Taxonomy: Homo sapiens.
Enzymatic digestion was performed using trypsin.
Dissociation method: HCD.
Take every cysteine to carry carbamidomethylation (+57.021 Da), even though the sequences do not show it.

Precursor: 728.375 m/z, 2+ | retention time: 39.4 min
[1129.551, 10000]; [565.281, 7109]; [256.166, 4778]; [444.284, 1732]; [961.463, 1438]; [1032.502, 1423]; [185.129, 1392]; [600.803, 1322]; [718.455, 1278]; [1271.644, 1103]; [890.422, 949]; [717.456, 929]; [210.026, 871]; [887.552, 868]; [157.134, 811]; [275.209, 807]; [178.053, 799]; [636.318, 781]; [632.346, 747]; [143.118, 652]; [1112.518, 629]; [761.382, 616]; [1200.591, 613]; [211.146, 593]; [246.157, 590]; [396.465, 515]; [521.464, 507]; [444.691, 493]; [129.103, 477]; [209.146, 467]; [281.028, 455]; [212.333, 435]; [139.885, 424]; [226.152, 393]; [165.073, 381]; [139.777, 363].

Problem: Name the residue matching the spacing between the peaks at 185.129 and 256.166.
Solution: The two peaks differ by 71.037; this matches alanine (A), residue mass 71.037.

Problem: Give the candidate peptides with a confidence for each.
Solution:
  ALAAPAAEEKEEAR (very high, 99%)

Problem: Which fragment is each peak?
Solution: 246.157 (y2), 761.382 (y6), 890.422 (y7), 961.463 (y8), 1032.502 (y9), 1129.551 (y10), 565.281 (y10++), 1200.591 (y11), 600.803 (y11++), 636.318 (y12++), 185.129 (b2), 256.166 (b3), 1112.518 (y10-NH3), 157.134 (a2)

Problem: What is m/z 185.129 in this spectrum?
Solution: Peak m/z 185.129 -> b2: the first 2 residues (AL), charge 1+.

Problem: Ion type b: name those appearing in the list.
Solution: b2 and b3.

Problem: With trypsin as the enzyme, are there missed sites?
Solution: Missed cleavages: 1; C-terminal to K10.

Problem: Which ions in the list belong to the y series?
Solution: y2, y6, y7, y8, y9, y10, y11 and y12.